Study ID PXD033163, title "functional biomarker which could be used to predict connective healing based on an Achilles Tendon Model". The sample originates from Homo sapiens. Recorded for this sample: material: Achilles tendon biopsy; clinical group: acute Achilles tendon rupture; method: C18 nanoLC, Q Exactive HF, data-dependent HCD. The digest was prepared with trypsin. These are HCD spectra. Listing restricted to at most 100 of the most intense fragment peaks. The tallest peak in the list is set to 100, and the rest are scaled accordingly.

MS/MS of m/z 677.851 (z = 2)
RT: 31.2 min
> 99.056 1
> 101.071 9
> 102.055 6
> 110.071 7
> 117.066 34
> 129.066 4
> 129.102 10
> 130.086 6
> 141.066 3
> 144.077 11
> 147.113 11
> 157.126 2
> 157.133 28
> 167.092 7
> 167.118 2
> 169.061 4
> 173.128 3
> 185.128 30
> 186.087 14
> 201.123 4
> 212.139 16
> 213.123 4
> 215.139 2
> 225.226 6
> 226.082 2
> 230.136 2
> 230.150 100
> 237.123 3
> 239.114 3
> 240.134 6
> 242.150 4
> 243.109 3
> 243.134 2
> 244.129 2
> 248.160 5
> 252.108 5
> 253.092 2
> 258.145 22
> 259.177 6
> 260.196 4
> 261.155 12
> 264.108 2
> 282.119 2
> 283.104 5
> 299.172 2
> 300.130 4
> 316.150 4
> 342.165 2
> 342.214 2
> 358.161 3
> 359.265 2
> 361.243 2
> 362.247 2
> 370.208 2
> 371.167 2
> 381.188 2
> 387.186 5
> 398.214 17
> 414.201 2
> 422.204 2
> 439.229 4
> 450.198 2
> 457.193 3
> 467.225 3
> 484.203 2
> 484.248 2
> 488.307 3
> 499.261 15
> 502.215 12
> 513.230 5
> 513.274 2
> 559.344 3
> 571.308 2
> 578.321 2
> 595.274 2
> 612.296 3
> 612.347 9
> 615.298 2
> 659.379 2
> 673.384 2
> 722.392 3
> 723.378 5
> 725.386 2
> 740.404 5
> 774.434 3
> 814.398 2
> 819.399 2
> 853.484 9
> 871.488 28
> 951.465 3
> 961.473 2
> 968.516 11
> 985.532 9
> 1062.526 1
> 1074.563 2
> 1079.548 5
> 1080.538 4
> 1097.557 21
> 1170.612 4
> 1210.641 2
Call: (+57.02)-SLEDLQLTHNK
Match confidence: likely
Interpreted peaks: 101.071 imm Q, 102.055 imm E, 110.071 imm H, 117.066 a(1), 129.102 y(1)-H2O, 130.086 y(1)-NH3, 147.113 y(1), 215.139 int. LT, 230.150 a(2), 239.114 int. TH, 240.134 b(2)-H2O, 242.150 int. LQ, 243.134 int. LE, 244.129 y(2)-NH3, 252.108 int. HN, 258.145 b(2), 261.155 y(2), 358.161 int. LED, 381.188 y(3)-NH3, 387.186 b(3), 398.214 y(3), 484.203 b(4)-H2O, 499.261 y(4), 502.215 b(4), 612.347 y(5), 615.298 b(5), 722.392 y(6)-H2O, 723.378 y(6)-NH3, 740.404 y(6), 853.484 y(7), 968.516 y(8), 1079.548 y(9)-H2O, 1080.538 y(9)-NH3, 1097.557 y(9), 1210.641 y(10)